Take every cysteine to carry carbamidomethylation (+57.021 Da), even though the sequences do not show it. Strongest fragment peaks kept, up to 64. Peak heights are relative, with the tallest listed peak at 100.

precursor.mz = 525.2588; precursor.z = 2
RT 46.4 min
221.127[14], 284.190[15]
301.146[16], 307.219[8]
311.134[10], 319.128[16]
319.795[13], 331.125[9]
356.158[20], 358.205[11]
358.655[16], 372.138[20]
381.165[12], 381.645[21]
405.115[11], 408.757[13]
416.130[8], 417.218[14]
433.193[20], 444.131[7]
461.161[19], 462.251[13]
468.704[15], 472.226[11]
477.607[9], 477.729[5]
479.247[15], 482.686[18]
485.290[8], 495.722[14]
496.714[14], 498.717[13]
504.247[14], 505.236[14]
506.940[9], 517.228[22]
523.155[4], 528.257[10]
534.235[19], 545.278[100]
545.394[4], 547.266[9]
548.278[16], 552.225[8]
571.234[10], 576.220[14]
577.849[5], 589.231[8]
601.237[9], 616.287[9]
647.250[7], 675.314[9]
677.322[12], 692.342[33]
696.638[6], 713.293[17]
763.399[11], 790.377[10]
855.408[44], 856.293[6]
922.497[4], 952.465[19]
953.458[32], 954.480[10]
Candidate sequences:
1. PPYFPLCR (0.98)
Formula: C50H72N12O11S; Backbone bonds with an ion: 4 of 7; Cleavage: one end was not made by the enzyme; Order not shown by the fragments: P5-R8
Ion assignments: 545.278 = y4, 692.342 = y5, 855.408 = y6, 952.465 = y7, 505.236 = b4, 528.257 = y4-NH3, 675.314 = y5-NH3, 358.205 = FPL internal

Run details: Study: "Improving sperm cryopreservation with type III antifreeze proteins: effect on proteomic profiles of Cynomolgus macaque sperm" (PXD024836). The sample: organism: Macaca fascicularis; material: sperm. Proteolysis was carried out with trypsin. Run on timsTOF Pro.